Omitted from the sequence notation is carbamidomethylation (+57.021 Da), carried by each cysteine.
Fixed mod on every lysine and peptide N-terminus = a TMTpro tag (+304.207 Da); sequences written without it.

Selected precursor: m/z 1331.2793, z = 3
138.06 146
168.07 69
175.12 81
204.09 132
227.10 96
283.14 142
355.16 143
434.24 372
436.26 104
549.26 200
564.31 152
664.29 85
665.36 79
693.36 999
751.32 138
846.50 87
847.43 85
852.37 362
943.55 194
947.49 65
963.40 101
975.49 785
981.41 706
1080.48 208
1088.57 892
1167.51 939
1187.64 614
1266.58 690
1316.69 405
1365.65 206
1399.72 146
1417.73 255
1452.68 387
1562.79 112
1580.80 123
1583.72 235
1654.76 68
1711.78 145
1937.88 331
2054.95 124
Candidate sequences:
* MQEPGQIVETYTEEDPEGAMSVVSVETSDDGTTR: secure
Modified residues: only the fixed ones | Elemental formula: C159[13C]7H264N40[15N]2O67S2 | Calculated mass: 3990.8159 Da | Mass error: +0.0 ppm | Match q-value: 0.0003 | Order not fixed by the main ion series: P4-G5, T12-D15, P16-E17, G31-T33
Fragment assignments: y1 (175.12) | EP internal (227.10) | PGQ internal (283.14) | QEP internal (355.16) | y4 (434.24) | b1 (436.26) | y5 (549.26) | b2 (564.31) | y6 (664.29) | a3 (665.36) | b3 (693.36) | y7 (751.32) | b5 (847.43) | y8 (852.37) | a6 (947.49) | y9-H2O (963.40) | b6 (975.49) | y9 (981.41) | y10 (1080.48) | b7 (1088.57) | y11 (1167.51) | b8 (1187.64) | y12 (1266.58) | b9 (1316.69) | y13 (1365.65) | b10-H2O (1399.72) | b10 (1417.73) | y14 (1452.68) | b11-H2O (1562.79) | b11 (1580.80) | y15 (1583.72) | y16 (1654.76) | y17 (1711.78) | y19 (1937.88) | b15 (2054.95)

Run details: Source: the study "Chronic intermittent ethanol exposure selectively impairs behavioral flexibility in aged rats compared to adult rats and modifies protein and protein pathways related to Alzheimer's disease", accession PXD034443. Species sampled: Rattus norvegicus. The sample: material: hippocampus; time: young adult (8 weeks old at start); tmt mix: ethanol gavage and water gavage rats; fraction: 4. The peptides come from proteins digested with trypsin. The instrument used was Q Exactive HF.